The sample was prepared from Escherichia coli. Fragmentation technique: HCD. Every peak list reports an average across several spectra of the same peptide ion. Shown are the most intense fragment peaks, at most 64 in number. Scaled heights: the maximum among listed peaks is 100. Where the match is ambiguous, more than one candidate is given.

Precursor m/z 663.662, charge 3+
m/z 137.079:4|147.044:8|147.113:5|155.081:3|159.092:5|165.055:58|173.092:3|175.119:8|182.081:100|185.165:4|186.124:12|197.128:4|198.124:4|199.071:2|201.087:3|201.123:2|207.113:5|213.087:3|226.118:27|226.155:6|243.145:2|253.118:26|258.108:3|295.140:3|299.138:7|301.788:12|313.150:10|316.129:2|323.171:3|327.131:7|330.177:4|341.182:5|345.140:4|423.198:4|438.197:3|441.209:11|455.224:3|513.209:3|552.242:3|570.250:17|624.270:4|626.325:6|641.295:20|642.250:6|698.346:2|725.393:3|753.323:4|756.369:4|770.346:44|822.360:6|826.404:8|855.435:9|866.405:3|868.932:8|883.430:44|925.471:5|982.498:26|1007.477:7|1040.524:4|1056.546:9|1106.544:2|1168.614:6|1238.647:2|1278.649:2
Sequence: KPDNWEIVGKPQSQEAY
Confidence in the match: 0.99
Other contenders: none in contention
PTMs: none
Intensity explained: 70%
Protein match: Glutamate/aspartate import solute-binding protein (gltI, P37902)
Peak annotations:
- 159.092: imm(W)
- 173.092: int(EA-CO)
- 182.081: y1
- 186.124: int(GK)
- 198.124: int(PQ-CO)
- 201.087: int(EA)
- 213.087: int(PD)
- 226.118: int(PQ)
- 226.155: b2
- 253.118: y2
- 258.108: int(QE)
- 295.140: int(PQS-H2O)
- 313.150: int(PQS)
- 316.129: int(WE)
- 323.171: b3-H2O
- 327.131: int(PDN)
- 341.182: b3
- 345.140: int(SQE)
- 438.197: b4-NH3
- 441.209: int(PQSQ)
- 455.224: b4
- 513.209: int(PDNW)
- 570.250: int(PQSQE)
- 641.295: int(PQSQEA)
- 642.250: int(PDNWE)
- 753.323: b6-NH3
- 770.346: b6
- 822.360: y7
- 855.435: a7
- 866.405: b7-NH3
- 868.932: b15++
- 883.430: b7
- 982.498: b8
- 1007.477: y9
- 1106.544: y10